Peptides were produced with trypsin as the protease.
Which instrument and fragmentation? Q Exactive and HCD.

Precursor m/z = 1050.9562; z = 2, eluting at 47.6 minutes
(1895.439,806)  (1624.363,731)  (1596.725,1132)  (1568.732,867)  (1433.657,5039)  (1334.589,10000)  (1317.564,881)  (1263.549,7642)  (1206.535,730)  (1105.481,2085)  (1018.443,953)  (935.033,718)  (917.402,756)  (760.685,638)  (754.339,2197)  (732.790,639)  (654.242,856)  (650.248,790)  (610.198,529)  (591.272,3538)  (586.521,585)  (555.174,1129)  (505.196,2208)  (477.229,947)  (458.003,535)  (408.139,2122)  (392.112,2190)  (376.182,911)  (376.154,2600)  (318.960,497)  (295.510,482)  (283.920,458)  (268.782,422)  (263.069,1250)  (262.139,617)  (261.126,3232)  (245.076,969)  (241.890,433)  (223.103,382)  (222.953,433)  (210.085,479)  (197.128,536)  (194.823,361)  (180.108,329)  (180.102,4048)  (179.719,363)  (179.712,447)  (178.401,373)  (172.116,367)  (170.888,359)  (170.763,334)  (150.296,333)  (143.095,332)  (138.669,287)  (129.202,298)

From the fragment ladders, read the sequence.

For the precursor at m/z 1050.9562 in charge state 2+, the neutral mass is 2099.898 Da.

Starting from water plus a proton (19.018), the y series reads from the C-terminus:
y2 262.139: +243.121 = a gap, perhaps D + K, or R + S
y3 376.182: +114.043 = N
y4 477.229: +101.047 = T
y5 591.272: +114.043 = N
y6 754.339: +163.067 = Y
y7 917.402: +163.063 = Y
y8 1018.443: +101.041 = T
y9 1105.481: +87.038 = S
y10 1206.535: +101.054 = T
y11 1263.549: +57.014 = G
y12 1334.589: +71.040 = A
y13 1433.657: +99.068 = V
y14 1596.725: +163.068 = Y
From the last y ion up to MH+: 504.18 = a stretch of undetermined residues

b series, read from the N-terminus, beginning at a proton (1.007):
b2 261.126: +260.119 = a gap, perhaps L/I + M(+15.99), or P + Y
b3 376.154: +115.028 = D
b4 505.196: +129.042 = E

These singly charged ions give only part of the sequence: <gap 260.119>DEYVAGTSTYYNTN<gap 243.121>.

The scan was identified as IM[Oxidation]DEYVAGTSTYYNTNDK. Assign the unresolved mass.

Gap 260.119 -> IM[Oxidation] (260.119)
Gap 243.121 -> DK (243.122)
Its calculated mass is 2099.899 Da, and the precursor gives 2099.898.

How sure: confident, 99%
Annotation: 1334.589 y12, 1263.549 y11, 1433.657 y13, 591.272 y5, 261.126 b2, 376.154 b3, 505.196 b4, 754.339 y6, 392.112 internal M[Oxidation]DE, 408.139 internal DEY, 1105.481 y9, 263.069 internal M[Oxidation]D, 1596.725 y14, 555.174 internal M[Oxidation]DEY, 245.076 internal DE, 1018.443 y8, 477.229 y4, 376.182 y3, 1317.564 y12-NH3, 650.248 b5-H2O, 917.402 y7, 1206.535 y10, 262.139 y2, 197.128 b2-CH4SO